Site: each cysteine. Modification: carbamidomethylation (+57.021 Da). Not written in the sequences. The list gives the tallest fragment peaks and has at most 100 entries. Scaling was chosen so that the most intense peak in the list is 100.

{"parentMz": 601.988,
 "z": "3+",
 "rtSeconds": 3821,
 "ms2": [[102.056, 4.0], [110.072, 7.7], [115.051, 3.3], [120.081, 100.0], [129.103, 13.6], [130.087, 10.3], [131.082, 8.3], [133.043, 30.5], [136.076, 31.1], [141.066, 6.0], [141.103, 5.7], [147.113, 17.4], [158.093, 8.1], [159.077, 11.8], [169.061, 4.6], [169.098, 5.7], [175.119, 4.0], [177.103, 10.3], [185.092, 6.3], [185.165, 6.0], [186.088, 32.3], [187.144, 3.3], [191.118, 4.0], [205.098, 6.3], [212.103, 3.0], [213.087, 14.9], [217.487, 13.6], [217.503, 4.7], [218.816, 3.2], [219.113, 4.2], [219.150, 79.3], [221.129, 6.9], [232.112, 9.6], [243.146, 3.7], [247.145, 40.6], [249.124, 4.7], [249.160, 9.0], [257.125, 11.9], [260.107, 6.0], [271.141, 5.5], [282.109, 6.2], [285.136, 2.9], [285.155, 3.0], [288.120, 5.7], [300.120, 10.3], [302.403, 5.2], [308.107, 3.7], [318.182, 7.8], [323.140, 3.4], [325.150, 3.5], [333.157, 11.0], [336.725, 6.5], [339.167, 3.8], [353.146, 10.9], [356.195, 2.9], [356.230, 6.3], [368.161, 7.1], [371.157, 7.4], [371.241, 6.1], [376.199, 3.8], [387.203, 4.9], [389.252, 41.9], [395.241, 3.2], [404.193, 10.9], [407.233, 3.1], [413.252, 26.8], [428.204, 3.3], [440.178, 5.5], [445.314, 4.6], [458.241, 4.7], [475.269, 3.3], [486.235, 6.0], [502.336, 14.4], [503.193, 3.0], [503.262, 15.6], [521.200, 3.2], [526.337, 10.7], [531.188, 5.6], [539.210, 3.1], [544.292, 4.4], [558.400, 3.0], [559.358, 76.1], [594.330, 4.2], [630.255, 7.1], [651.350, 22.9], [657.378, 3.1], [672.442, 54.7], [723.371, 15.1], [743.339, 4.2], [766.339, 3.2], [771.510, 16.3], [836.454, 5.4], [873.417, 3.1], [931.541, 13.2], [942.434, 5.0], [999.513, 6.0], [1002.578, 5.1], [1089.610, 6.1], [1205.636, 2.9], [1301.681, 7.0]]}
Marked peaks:
147.11  y_1
389.25  y_2
502.34  y_3
559.36  y_4
672.44  y_5
336.73  y_5^2+
771.51  y_6
931.54  y_7
1002.58  y_8
1089.61  y_9
1301.68  y_11
651.35  y_11^2+
247.15  b_2
318.18  b_3
503.26  b_5
873.42  b_9
129.10  y_1-H2O
130.09  y_1-NH3
371.24  y_2-H2O
486.24  b_5-NH3
219.15  a_2
475.27  a_5
131.08  int. SA-CO
141.07  int. SA-H2O
141.10  int. AP-CO
158.09  int. AN-CO
159.08  int. SA
169.10  int. AP
185.09  int. PD-CO
186.09  int. AN
191.12  int. FA-CO
213.09  int. PD
219.11  int. FA
232.11  int. CV-CO
257.13  int. ANA
260.11  int. CV
282.11  int. PDS-H2O
300.12  int. PDS
333.16  int. FAN
356.23  int. LK(+114.04)
371.16  int. APDS
404.19  int. FANA
413.25  int. GLK(+114.04)
526.34  int. IGLK(+114.04)
531.19  int. PDSAC
630.26  int. PDSACV
120.08  immonium F
133.04  immonium C(cam)
Proposed peptide: VFANAPDSACVIGLK(+114.04)K (prob. 0.99)
Mods: a diglycine remnant of ubiquitin on K15
Molecular formula: C79H130N22O24S
Calculated mass: 1802.9349 Da
Cleavages seen: 12 of 15
Protein: ATP-dependent 6-phosphofructokinase, liver type (PFKL, P17858)
Residues: 699-714
Protein's organism: Homo sapiens
Another precursor seems to contribute: GFYIYQEGVK (2+), giving b_2 205.10, b_3 368.16, y_6 723.37, y_7 836.45, y_8 999.51

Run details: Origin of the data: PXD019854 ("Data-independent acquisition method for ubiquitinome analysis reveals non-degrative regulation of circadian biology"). The analysed material came from Homo sapiens. Experimental condition: strain: U2OS; material: cells; treatment: MG132 (proteasome inhibitor); dose: 10 µM; time: 4 h; medium: DMEM with 10% fetal bovine serum; extract: diGly (K-ε-GG) antibody enrichment; fraction: pool P2. Protease used: trypsin. Tandem mass spectra were obtained on Q Exactive by means of HCD fragmentation.